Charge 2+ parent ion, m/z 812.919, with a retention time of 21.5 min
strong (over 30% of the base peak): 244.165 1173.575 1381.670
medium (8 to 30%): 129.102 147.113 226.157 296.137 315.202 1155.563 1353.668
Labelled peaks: y2 = 244.165, b13 = 1381.670, b11 = 1173.575, y1-H2O = 129.102, a13 = 1353.668, y3 = 315.202, y1 = 147.113, b11-H2O = 1155.563, y2-H2O = 226.157, int. SHA = 296.137
Top hit: SATRIDEEALSHAPK
Certainty: 90%
Runners-up: none close
Modifications: none
Elemental formula: C68H113N21O25
Monoisotopic mass: 1623.8216 Da
Explained intensity: 100%
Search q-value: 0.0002
Order not shown by the fragments: S1-S11

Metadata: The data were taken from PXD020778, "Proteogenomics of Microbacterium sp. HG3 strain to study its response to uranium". The sample is from Microbacterium sp. Proteins were cut into peptides with trypsin. Tandem mass spectra were obtained on Q Exactive HF.